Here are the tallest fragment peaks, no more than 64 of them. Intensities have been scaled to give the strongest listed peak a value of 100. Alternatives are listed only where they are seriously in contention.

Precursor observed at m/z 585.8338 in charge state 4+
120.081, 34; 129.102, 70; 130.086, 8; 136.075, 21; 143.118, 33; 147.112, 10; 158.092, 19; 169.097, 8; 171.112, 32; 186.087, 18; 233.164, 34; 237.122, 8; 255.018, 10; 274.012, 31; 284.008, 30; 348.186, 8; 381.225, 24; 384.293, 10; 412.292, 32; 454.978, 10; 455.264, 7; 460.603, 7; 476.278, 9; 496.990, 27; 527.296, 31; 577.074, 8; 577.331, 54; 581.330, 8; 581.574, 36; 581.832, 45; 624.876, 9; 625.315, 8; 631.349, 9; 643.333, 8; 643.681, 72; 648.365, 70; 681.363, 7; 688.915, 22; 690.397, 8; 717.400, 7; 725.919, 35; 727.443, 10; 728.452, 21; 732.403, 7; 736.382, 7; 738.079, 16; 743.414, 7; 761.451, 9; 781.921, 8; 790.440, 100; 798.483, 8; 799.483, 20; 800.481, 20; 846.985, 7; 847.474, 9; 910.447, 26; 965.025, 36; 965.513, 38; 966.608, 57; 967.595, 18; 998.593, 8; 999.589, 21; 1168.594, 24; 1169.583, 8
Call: KGLIPAYHRVIMAELATKNSK, 0.99
Mods: none | Formula: C105H178N30O28S | Monoisotopic mass: 2339.3148 Da | Precursor mass error: -3.7 ppm | Bonds covered: 11 of 20 | Protein: Nicotinamide/nicotinic acid mononucleotide adenylyltransferase 1 (NMNAT1, Q9HAN9) | Observed mass: 2339.306 Da
Peak annotations:
- 147.112: y1+
- 348.186: y3+
- 476.278: y4+
- 577.331: y5+
- 648.365: y6+
- 761.451: y7+
- 381.225: y7++
- 965.025: y17++
- 643.681: y17+++
- 738.079: y20+++
- 412.292: b4+
- 624.876: b11++
- 690.397: b12++
- 460.603: b12+++
- 725.919: b13++
- 790.440: b14++
- 527.296: b14+++
- 846.985: b15++
- 129.102: y1-H2O+
- 130.086: y1-NH3+
- 631.349: y6-NH3+
- 169.097: b2-NH3+
- 717.400: b13-NH3++
- 781.921: b14-NH3++
- 384.293: a4+
- 581.330: precursor-H2O++++
- 581.574: precursor-NH3++++
- 143.118: int(GL-CO)
- 171.112: int(GL)
- 625.315: int(PAYHR)
- 136.075: immonium Y

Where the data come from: The biological material was derived from Homo sapiens. Proteins were proteolysed with trypsin. Acquired with HCD fragmentation.